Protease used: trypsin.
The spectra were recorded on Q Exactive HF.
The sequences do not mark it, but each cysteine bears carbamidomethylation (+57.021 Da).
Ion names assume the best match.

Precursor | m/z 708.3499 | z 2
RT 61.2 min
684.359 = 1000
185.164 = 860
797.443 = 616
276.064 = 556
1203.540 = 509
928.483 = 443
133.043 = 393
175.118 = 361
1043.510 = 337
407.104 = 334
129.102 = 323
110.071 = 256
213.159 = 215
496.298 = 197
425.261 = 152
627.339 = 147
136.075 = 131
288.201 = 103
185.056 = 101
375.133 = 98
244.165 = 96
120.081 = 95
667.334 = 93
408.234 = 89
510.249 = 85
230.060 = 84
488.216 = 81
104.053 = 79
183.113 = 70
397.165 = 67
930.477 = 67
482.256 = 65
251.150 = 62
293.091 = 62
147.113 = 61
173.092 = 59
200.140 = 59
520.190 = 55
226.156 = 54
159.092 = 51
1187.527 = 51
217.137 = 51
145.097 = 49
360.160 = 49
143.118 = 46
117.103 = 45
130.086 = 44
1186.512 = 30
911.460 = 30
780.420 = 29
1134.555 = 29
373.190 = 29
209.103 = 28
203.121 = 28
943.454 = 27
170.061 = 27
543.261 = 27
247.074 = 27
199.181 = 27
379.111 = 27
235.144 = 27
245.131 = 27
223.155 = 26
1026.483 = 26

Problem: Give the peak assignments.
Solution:
104.053,immonium M
110.071,immonium H
133.043,immonium C(cam)
175.118,y1
185.164,a2
209.103,AH internal
213.159,b2
217.137,ML-28 internal
223.155,HI-28 internal
245.131,ML internal
247.074,DM internal
251.150,HI internal
276.064,CD internal
288.201,y2
360.160,DML internal
373.190,b3
375.133,VCD internal
397.165,GMAH internal
407.104,CDM internal
408.234,y3-17
425.261,y3
488.216,b4
496.298,y4
520.190,CDML internal
627.339,y5
667.334,y6-17
684.359,y6
780.420,y7-17
797.443,y7
911.460,y8-17
928.483,y8
1026.483,y9-17
1043.510,y9
1186.512,y10-17
1203.540,y10

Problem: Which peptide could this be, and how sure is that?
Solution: LVCDMLGMAHIR (confident)

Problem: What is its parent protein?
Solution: NADH dehydrogenase subunit E (SAMN04488557_2063, A0A1I7NGG6, Hyphomicrobium facile), residues 62 to 73.

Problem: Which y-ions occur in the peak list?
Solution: y1, y2, y3, y4, y5, y6, y7, y8, y9 and y10.

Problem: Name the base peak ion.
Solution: The ion at m/z 684.359 is y6, corresponding to the last 6 residues (GMAHIR), charge 1+.

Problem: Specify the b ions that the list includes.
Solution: b2, b3 and b4.